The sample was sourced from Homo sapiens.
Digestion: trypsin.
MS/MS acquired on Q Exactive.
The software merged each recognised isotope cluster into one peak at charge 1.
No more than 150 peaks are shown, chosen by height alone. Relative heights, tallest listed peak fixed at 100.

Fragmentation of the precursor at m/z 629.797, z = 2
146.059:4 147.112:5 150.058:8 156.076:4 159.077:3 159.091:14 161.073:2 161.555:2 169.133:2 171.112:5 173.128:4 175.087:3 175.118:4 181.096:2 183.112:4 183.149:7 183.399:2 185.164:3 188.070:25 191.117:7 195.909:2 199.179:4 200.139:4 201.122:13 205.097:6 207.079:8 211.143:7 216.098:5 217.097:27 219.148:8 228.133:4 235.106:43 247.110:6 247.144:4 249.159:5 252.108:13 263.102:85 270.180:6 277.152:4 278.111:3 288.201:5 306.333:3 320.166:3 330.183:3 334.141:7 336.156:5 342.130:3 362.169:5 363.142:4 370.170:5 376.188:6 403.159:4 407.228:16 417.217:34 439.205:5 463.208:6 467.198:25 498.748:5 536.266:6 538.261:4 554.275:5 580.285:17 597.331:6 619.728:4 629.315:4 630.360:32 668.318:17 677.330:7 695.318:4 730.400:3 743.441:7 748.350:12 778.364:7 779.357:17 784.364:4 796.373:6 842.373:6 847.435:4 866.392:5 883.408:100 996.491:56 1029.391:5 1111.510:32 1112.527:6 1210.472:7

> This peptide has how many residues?
It has 11 residues.

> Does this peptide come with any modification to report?
Negative.

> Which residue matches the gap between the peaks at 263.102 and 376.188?
The residue matching the gap of 113.086 is leucine or isoleucine (L/I), residue mass 113.084.

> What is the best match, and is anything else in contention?
FDLSQNHPLGM
Estimated confidence: 0.99

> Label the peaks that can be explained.
y1 150.058, int LG 171.112, int LS-CO 173.128, int LS-H2O 183.112, int PL-CO 183.149, int LS 201.122, y2 207.079, int PL 211.143, int SQ 216.098, a2 235.106, int NH 252.108, b2 263.102, y3 320.166, b3 376.188, y4 417.217, int SQNH 467.198, y9++ 498.748, y5 554.275, y6 668.318, y7-NH3 779.357, y7 796.373, b7 842.373, y8-NH3 866.392, y8 883.408, y9 996.491, y10 1111.510